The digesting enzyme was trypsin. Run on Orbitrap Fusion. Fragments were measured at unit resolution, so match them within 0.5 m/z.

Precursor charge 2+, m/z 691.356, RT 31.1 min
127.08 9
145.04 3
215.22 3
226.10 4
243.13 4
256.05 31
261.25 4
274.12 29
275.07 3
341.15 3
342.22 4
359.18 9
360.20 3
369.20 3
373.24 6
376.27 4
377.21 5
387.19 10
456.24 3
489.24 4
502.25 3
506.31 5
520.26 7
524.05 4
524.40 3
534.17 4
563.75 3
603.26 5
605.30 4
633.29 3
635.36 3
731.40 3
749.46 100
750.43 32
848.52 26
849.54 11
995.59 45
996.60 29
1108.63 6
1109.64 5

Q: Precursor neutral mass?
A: Mass (neutral) 1380.697 Da, computed as (m/z − 1.00728) × 2.

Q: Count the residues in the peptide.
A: Its length is 12 residues.

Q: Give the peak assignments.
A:
- y6, 749.46
- y8, 995.59
- y6 iso1, 750.43
- b3-18, 256.05
- y8 iso1, 996.60
- b3, 274.12
- y7, 848.52
- y7 iso1, 849.54
- b4, 387.19
- a4 or y3-18, 359.18
- b2-18, 127.08
- y9, 1108.63
- y3, 377.21
- y9 iso1, 1109.64
- y8-18^2, 489.24
- b5, 534.17
- a6, 605.30
- b2, 145.04
- y4, 524.40
- y5-17, 635.36
- y6-18, 731.40
- b4-18, 369.20
- b6, 633.29

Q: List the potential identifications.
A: GSEIFVPQFTEK (99%)

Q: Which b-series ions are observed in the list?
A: b2, b3, b4, b5 and b6.

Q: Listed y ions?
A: y3, y4, y6, y7, y8 and y9.

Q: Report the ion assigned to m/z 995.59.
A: m/z: 995.59 | Ion: y8 | Description: the last 8 residues (FVPQFTEK), charge 1+

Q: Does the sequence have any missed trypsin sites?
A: None were missed.